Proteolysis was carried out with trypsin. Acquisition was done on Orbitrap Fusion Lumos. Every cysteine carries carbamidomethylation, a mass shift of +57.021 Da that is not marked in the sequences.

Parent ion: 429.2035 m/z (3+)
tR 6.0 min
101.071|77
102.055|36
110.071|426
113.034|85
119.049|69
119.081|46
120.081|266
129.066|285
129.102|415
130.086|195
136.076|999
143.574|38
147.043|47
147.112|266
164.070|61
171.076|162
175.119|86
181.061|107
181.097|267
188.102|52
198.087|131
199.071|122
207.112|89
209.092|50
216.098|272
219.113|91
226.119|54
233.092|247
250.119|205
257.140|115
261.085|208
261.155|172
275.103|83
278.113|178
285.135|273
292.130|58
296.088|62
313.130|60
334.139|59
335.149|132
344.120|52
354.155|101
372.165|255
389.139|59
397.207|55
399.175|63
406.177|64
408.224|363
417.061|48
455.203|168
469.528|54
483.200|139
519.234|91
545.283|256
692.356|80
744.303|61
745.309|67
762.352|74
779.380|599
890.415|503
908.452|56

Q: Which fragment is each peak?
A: y(1) +K at 147.112, y(2) +N at 261.155, y(3) +F at 408.224, y(4) +H at 545.283, y(5) +F at 692.356, y(6) +S at 779.380, b(2) +TN at 216.098, y(1)-18 at 129.102, y(1)-17 at 130.086, y(6)-17 at 762.352, y(7)-17 at 890.415, b(2)-18 at 198.087, b(2)-17 at 199.071, a(2) at 188.102, internal NY-28 at 250.119, internal FH-28 at 257.140, internal NY at 278.113, internal FH at 285.135, internal YQ at 292.130, internal SFH-18 at 354.155, internal SFH at 372.165, internal HFN at 399.175, internal SFHF at 519.234, Imm-Q at 101.071, Imm-H at 110.071, Imm-F at 120.081, Imm-Y at 136.076

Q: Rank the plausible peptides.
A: TNYQSFHFNK (secure, 99%)